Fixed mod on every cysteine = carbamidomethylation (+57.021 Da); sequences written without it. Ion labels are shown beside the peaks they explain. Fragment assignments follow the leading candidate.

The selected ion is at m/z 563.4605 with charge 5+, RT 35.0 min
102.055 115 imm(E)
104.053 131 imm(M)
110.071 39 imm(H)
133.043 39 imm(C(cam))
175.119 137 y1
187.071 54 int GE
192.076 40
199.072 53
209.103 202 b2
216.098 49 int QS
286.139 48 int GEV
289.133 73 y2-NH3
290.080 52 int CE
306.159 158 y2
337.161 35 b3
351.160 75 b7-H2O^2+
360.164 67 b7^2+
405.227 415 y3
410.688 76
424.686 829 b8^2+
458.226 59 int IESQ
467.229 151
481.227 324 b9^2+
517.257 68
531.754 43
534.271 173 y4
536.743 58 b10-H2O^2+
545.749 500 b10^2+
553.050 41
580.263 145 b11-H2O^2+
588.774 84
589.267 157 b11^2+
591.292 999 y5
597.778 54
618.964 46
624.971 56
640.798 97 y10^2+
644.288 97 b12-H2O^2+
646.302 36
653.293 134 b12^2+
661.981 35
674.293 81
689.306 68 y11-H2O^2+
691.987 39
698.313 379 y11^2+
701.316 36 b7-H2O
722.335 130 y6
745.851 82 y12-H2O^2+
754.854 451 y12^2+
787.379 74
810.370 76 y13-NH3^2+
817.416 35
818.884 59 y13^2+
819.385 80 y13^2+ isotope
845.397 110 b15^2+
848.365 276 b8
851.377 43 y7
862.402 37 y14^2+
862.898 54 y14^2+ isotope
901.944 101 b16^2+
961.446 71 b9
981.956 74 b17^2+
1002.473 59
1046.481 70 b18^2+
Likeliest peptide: AHQSHSAEIESQIDRICEMGEVMR 99%
Calculated monoisotopic mass: 2812.2691 Da
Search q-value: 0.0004
Source protein: Suppressor of IKBKE 1 (SIKE1, Q9BRV8)
Organism: Homo sapiens
Precursor neutral mass: 2812.266 Da
Residues the ladder does not order: A1-H2, S4-A7

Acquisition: Sample from Homo sapiens. Structural study of the dynactin complex combining cryo-EM with crosslinking mass spectrometry to build models of the shoulder and pointed end. Purified dynactin was crosslinked with BS3, digested, and crosslinked peptides were enriched by strong cation exchange and size exclusion chromatography fractionation before LC-MS/MS; crosslinks support subunit assignment. Experimental condition: run type: fraction series; material: purified dynactin complex from brain; treatment: BS3 crosslinking; dose: 1.5 mM BS3; time: 2 hours crosslinking at 4 °C; extract: peptide size exclusion crosslink enrichment; fraction: SEC fraction 10. enzyme=trypsin. Mass spectrometer: Orbitrap Fusion Lumos.